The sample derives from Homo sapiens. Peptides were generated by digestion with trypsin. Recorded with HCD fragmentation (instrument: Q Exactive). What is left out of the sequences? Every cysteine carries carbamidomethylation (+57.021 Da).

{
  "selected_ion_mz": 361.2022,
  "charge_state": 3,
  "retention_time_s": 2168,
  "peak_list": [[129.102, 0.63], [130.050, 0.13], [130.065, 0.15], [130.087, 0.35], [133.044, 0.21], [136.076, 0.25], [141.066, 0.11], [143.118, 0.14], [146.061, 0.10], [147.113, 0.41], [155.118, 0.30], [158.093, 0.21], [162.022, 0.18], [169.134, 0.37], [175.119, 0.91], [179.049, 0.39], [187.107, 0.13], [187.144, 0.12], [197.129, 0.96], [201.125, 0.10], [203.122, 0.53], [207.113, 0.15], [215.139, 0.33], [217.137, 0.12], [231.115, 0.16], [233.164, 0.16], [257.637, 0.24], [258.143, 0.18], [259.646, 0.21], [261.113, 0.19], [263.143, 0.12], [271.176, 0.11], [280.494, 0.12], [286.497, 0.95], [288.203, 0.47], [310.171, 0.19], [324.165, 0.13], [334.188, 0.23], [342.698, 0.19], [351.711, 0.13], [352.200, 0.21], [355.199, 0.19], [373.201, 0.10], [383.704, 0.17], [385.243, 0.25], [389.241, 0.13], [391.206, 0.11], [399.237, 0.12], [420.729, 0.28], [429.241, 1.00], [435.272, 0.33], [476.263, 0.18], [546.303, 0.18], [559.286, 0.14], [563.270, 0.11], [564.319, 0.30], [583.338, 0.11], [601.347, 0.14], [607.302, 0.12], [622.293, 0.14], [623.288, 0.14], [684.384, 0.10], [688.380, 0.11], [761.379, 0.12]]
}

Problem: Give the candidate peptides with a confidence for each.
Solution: [Gln->pyro-Glu]-QLHREFLR
Conf.: 99%
Could also be: none close

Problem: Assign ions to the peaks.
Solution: 175.119 -> y1 | 288.203 -> y2 | 435.272 -> y3 | 564.319 -> y4 | 429.241 -> y6^2+ | 286.497 -> y6^3+ | 259.646 -> b4^2+ | 324.165 -> b5^2+ | 158.093 -> y1-NH3 | 271.176 -> y2-NH3 | 546.303 -> y4-H2O | 351.711 -> y5-H2O^2+ | 352.200 -> y5-NH3^2+ | 420.729 -> y6-NH3^2+ | 207.113 -> b2-H2O | 197.129 -> a2 | 334.188 -> a3 | 355.199 -> p-H2O^3+